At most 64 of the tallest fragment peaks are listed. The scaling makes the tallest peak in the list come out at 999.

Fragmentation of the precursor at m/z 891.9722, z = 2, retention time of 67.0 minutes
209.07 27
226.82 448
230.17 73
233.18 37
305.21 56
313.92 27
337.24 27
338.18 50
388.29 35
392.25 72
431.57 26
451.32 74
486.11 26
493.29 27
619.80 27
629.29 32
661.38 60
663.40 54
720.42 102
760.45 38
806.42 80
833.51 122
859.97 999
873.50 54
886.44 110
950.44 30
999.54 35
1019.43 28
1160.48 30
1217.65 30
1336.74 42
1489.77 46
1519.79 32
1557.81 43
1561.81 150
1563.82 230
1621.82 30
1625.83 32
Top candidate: (tmtpro)-STLNLPETGFPM(ox)R [highly likely, 90%]
Molecular formula: C72[13C]7H128N18[15N]2O24S
Calculated monoisotopic mass: 1781.9307 Da
Matched intensity: 45%
Stretches of unproven order: L3-N4, P6-G9, F10-R13
Fragment annotation: 859.97 is prec-CH4SO++; 833.51 is b5; 886.44 is y8-CH4SO; 720.42 is b4; 392.25 is b1; 305.21 is tag ion; 950.44 is y8; 1217.65 is b9; 493.29 is b2

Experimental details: Digestion: trypsin. Which instrument? Orbitrap Fusion Lumos.